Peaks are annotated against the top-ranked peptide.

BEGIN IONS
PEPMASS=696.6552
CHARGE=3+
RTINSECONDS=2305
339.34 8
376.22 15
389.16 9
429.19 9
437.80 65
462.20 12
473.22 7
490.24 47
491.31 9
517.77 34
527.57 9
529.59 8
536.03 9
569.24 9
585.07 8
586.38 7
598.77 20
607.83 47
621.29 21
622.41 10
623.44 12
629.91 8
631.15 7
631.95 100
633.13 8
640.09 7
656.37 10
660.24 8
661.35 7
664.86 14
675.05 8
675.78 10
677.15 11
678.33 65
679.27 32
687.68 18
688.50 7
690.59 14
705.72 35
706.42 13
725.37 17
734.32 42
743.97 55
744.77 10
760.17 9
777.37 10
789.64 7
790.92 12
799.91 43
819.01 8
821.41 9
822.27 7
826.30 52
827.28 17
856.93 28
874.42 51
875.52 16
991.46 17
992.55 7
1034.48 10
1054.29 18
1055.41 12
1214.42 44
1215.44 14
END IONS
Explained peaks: y1 = 376.22, y5^2 = 389.16, y6^2 = 437.80, b8^2 = 462.20, y2-17 = 473.22, y2 = 490.24, y2 13C = 491.31, y7^2 = 517.77, b9^2 = 527.57, b5 = 569.24, b10-18^2 = 598.77, b10^2 = 607.83, y3 = 621.29, y3 13C = 622.41, y9^2 = 631.95, b11^2 = 656.37, y4-18 = 660.24, y4 = 678.33, y4 13C = 679.27, precursor-18^3 = 690.59, b12^2 = 705.72, b13-18^2 = 725.37, b13^2 = 734.32, y11^2 = 760.17, y5 = 777.37, b14-18^2 = 790.92, b14^2 = 799.91, b7 = 826.30, b7 13C = 827.28, b15^2 = 856.93, y6 = 874.42, y6 13C = 875.52, y7 = 1034.48, b9 = 1054.29, b9 13C = 1055.41, b10 = 1214.42, b10 13C = 1215.44
Peptide call: HSQTDQEPMC(cam)PVGMNK(tmt) [secure]
Modified residues: carbamidomethylation on C10 and a TMT 6/10/11-plex tag on K16
Theoretical neutral mass: 2086.9437 Da
Explained intensity: 76%
Bonds covered: 10 of 15
From protein: Collagen alpha-2(IV) chain (COL4A2, P08572)
Precursor neutral mass: 2086.944 Da
Residues whose order the peaks leave open: H1-D5, Q6-E7

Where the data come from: Taxonomy: Homo sapiens. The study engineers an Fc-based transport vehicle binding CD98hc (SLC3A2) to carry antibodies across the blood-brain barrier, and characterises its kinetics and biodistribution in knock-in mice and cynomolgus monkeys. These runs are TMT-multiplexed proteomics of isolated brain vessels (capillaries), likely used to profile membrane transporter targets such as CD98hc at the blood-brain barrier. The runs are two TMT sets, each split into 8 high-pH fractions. The proteins underwent trypsin digestion. The fragmentation method was CID, and the measurements were made on Orbitrap Fusion. Fragment masses are of low resolution, good to about 0.5 m/z.